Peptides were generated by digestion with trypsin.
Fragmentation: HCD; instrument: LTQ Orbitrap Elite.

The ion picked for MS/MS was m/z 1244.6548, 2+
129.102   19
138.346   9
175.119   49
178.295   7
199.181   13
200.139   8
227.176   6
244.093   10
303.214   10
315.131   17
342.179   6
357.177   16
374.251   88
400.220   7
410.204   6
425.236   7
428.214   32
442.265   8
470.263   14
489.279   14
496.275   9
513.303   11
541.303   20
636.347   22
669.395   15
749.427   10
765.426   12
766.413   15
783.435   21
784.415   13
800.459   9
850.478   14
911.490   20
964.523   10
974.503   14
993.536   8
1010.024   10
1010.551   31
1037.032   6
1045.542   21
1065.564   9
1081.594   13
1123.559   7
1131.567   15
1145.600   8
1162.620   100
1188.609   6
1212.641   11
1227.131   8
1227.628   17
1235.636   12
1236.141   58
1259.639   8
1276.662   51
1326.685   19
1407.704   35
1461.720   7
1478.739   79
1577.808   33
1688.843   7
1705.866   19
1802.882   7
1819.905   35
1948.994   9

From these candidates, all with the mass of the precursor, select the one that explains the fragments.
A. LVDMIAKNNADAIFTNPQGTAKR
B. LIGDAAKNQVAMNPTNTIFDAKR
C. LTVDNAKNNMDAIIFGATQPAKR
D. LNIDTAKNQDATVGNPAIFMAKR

Answer: B
Matched ions (b and y): 3 for A, 29 for B, 3 for C and 3 for D.

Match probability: 0.99
Assigned peaks:
- 175.119: y1
- 199.181: a2
- 200.139: internal-AK
- 227.176: b2
- 244.093: internal-GDA
- 303.214: y2
- 315.131: internal-GDAA
- 342.179: internal-NQV
- 357.177: internal-IGDA
- 374.251: y3
- 442.265: a5
- 470.263: b5
- 489.279: y4
- 513.303: a6
- 541.303: b6
- 636.347: y5
- 669.395: b7
- 749.427: y6
- 765.426: b8-H2O
- 766.413: b8-NH3
- 783.435: b8
- 850.478: y7
- 911.490: b9
- 964.523: y8
- 974.503: y17 2+
- 993.536: b10-NH3
- 1010.024: y18 2+
- 1037.032: y19-NH3 2+
- 1045.542: y19 2+
- 1065.564: y9
- 1081.594: b11
- 1131.567: y21 2+
- 1145.600: y10-NH3
- 1162.620: y10
- 1212.641: b12
- 1235.636: precursor-H2O 2+
- 1236.141: precursor-NH3 2+
- 1259.639: y11-NH3
- 1276.662: y11
- 1326.685: b13
- 1407.704: y12
- 1461.720: y13-NH3
- 1478.739: y13
- 1577.808: y14
- 1688.843: y15-NH3
- 1705.866: y15
- 1802.882: y16-NH3
- 1819.905: y16